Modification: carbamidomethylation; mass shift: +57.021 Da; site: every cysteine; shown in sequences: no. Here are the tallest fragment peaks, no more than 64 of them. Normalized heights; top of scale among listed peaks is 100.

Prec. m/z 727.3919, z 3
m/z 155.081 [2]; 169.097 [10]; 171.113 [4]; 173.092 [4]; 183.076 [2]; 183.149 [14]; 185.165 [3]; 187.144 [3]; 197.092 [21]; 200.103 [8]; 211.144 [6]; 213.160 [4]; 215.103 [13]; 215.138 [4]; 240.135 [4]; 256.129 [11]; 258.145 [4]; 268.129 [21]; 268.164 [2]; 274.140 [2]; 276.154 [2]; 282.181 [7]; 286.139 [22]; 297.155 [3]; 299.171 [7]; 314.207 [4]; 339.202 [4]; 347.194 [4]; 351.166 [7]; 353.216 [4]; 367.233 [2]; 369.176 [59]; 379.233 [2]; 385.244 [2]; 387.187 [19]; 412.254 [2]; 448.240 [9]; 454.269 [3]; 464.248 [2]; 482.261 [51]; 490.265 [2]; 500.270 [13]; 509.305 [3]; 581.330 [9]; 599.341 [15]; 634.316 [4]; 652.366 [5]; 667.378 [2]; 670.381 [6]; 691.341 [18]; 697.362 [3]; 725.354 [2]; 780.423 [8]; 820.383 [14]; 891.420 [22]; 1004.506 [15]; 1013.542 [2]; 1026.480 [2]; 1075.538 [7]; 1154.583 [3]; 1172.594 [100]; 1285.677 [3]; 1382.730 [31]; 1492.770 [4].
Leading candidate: [+42.0106]-ATATIVAQPLPALAEGWTAEK (very high, 99%)
PTMs: acetylation on the N-terminus | Theoretical neutral mass: 2179.1525 Da | Precursor mass error: +0.6 ppm | Explained intensity: 94% | Cleavages seen: 18 of 20 | Protein: J domain-containing protein (BJF96_g3646, A0A2J8DTF0) | Position in protein: 2-22 | Protein's organism: Verticillium dahliae | Neutral mass: 2179.154 Da | Order not shown by the fragments: A1-T2, E20-K21
Matched peaks: 1172.594: y11; 369.176: b4-18; 482.261: b5-18; 1382.730: y13; 286.139: b3; 891.420: y8; 268.129: b3-18; 197.092: b2-18; 387.187: b4; 691.341: y6; 599.341: b6; 1004.506: y9; 183.149: int. PL-28; 820.383: y7; 500.270: b5; 215.103: b2; 256.129: int. TAT-18; 169.097: int. PA; 448.240: y4; 581.330: b6-18; 780.423: b8-18; 200.103: int. AQ; 299.171: int. VAQ; 1075.538: y10; 282.181: int. LPA; 211.144: int. PL; 670.381: b7; 652.366: b7-18; 1492.770: y14-18; 213.160: int. IV; 258.145: a3; 347.194: y3; 215.138: int. TI; 171.113: int. VA; 634.316: y5; 314.207: int. TIV; 353.216: int. PALA; 339.202: int. QPL; 173.092: int. TA; 187.144: int. TI-28; 1154.583: y11-18; 1285.677: y12; 297.155: int. AQP; 185.165: int. IV-28; 385.244: int. ATIV; 274.140: int. TAT; 155.081: int. TA-18; 412.254: int. IVAQ; 276.154: y2; 379.233: int. PLPA

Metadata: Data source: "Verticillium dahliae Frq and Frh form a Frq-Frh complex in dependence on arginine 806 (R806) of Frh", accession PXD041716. organism=Verticillium dahliae JR2. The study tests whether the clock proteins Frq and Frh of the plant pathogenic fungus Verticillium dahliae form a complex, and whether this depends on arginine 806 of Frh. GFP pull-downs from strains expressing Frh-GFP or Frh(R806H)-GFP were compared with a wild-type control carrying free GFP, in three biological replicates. The sample: strain: JR2; material: mycelium; medium: simulated xylem medium; time: 2 days; extract: GFP pull-down eluate. Proteins were proteolysed with trypsin. Acquisition was done on Q Exactive HF. Note that fragments of known charge are reported as if singly charged.